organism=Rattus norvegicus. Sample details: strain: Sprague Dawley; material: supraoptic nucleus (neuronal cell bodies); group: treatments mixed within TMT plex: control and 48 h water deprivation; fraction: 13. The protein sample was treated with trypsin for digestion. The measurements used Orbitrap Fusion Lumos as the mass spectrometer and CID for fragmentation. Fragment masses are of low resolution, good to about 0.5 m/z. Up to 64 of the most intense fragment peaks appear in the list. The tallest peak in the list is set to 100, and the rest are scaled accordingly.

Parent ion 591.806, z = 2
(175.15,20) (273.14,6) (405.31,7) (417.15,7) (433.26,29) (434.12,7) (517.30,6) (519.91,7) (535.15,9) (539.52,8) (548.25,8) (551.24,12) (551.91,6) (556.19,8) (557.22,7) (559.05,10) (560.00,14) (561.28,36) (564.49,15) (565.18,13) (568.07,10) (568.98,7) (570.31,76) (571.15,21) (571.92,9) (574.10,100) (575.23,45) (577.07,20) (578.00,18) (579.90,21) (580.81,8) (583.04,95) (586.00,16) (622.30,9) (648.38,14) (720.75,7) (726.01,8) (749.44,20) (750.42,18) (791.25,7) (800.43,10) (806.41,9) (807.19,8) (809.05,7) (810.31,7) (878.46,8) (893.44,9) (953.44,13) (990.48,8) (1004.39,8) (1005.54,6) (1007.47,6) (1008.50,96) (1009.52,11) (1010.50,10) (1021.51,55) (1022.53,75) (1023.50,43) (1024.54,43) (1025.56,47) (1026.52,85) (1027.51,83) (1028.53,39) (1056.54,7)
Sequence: (tmtpro)-QQSTGSDR
How sure: 0.99
Runners-up: none
Calculated mass: 1181.5961 Da | Explained intensity: 27% | Bonds covered: 7 of 7 | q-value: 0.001 | Protein: Unconventional myosin-Ie (Myo1e, Q63356) | Measured neutral mass: 1181.597 Da
Fragment assignments: y1 = 175.15, y2-17 = 273.14, a1 = 405.31, y4-17 = 417.15, b1 = 433.26, y5-18 = 517.30, y5 = 535.15, b2 = 561.28, precursor-18(2+) = 583.04, y6 = 622.30, b3 = 648.38, b4 = 749.44, b5 = 806.41, b6 = 893.44, b7-18 = 990.48, b7 = 1008.50, b7 iso1 = 1009.52